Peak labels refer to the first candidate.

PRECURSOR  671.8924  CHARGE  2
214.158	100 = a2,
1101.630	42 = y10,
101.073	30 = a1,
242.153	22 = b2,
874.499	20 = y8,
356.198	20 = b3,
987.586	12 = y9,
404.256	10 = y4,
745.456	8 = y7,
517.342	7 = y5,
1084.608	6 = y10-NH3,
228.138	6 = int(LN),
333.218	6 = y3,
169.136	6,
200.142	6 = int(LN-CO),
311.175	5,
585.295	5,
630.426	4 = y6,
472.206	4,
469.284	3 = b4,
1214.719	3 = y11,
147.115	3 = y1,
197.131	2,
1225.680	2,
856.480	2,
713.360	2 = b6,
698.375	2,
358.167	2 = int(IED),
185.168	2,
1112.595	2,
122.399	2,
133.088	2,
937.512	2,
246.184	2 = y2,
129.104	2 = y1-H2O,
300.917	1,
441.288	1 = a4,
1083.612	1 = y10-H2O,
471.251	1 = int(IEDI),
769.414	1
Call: [Carbamidomethyl]-ALNIEDIIASVK, probability 0.70
Measured neutral mass: 1341.770 Da

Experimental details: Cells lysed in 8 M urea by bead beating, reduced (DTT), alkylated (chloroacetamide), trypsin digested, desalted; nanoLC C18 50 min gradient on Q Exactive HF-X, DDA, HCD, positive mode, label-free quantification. Experimental condition: material: bacterial cells; medium: meat simulation medium; time: exponential growth phase. Digestion protease: trypsin. The instrument was Q Exactive HF-X, and the fragmentation method was HCD.